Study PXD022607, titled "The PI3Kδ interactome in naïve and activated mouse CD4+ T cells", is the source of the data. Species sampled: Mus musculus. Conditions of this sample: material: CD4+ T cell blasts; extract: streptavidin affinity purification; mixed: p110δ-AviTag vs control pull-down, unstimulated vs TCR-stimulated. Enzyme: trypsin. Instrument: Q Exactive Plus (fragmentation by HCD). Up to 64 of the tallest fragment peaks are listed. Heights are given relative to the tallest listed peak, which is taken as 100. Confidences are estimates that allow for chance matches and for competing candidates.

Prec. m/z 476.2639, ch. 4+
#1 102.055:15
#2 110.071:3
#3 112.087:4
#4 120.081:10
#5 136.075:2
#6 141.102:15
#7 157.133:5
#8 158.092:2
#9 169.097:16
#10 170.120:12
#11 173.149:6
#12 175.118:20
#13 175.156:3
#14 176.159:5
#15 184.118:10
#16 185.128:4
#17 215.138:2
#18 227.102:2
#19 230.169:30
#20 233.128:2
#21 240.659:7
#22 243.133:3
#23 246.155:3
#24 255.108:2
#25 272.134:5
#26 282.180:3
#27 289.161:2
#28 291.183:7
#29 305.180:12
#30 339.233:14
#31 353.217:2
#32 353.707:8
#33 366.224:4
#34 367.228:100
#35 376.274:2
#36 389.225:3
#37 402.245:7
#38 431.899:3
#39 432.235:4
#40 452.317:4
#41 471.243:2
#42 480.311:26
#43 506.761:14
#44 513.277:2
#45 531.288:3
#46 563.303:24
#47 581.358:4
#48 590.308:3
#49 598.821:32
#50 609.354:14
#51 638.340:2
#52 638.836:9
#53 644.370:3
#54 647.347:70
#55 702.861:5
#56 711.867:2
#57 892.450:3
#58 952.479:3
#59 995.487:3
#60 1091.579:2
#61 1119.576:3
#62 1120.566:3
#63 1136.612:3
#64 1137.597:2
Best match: unknown
Neutral mass: 1901.026 Da